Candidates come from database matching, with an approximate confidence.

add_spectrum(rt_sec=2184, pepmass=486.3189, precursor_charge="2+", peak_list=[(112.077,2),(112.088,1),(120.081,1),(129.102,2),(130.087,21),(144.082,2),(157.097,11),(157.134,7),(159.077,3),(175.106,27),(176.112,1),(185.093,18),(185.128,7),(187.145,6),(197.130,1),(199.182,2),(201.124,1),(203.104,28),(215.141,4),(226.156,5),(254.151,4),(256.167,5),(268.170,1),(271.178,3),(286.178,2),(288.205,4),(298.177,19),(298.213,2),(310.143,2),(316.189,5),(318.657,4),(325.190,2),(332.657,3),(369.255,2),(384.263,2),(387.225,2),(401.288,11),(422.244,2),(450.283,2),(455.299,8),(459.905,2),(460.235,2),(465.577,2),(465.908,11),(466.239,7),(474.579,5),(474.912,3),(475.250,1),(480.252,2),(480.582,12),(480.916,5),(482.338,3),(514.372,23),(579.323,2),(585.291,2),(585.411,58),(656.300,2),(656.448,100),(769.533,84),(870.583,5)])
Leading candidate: TTLAALLIR (0.65) / TTLAALIIR (0.30)
The I/L forms fit the peaks equally well.
Measured neutral mass: 970.623 Da
Peak assignments (top candidate): 112.088 Imm-R-NH3; 157.134 internal-LA-CO; 175.106 a2; 185.093 b2-H2O; 185.128 internal-LA; 187.145 internal-TL-CO; 197.130 internal-TL-H2O; 203.104 b2; 215.141 internal-TL; 256.167 internal-LAA; 271.178 y2-NH3; 286.178 internal-TLA; 288.205 y2; 298.177 b3-H2O; 298.213 internal-ALL; 316.189 b3; 384.263 y3-NH3; 387.225 b4; 401.288 y3; 514.372 y4; 585.411 y5; 656.448 y6; 769.533 y7; 870.583 y8

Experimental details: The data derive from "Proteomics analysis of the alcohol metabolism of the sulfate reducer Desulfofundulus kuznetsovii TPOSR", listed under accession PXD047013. organism=Desulfofundulus sp. TPOSR. The study asks which enzymes a newly isolated thermophilic sulfate reducer uses to oxidise methanol, since its methyl transferase operon is incomplete. Cells were grown with sulfate and methanol, ethanol or lactate as electron donor, in medium with or without cobalt and vitamin B12, and whole-cell proteomes were compared by label-free quantification. Sample details: strain: TPOSR (DSM 110707); genome: GCF_011393055.1; material: cells; treatment: lactate (20 mM) as electron donor; time: mid-exponential phase. Peptides were generated by digestion with trypsin. Instrument: Orbitrap Exploris 480; fragmentation: HCD.